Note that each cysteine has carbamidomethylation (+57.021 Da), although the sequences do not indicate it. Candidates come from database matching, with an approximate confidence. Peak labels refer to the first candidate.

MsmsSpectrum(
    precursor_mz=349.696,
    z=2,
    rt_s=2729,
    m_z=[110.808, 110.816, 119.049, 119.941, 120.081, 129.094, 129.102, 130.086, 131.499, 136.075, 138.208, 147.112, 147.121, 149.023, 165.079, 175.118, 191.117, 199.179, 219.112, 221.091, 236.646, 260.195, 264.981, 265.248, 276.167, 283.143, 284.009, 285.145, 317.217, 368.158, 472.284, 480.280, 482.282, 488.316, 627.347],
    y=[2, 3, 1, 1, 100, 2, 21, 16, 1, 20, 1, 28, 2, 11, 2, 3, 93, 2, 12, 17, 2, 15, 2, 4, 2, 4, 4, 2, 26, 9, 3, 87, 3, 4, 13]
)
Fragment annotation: {"y1": 147.112, "y2": 260.195, "y3": 317.217, "y4": 480.280, "y5": 627.347, "b2": 219.112, "y1-H2O": 129.102, "y1-NH3": 130.086, "a2": 191.117, "int(YG)": 221.091, "int(FYG)": 368.158, "Imm-F": 120.081, "Imm-Y": 136.075}
Likeliest peptide: AFYGIK, probability 60%; or AFYGLK, probability 35%

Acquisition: The sample is from Homo sapiens. Protein digestion was performed with trypsin. Peptides were fragmented with HCD.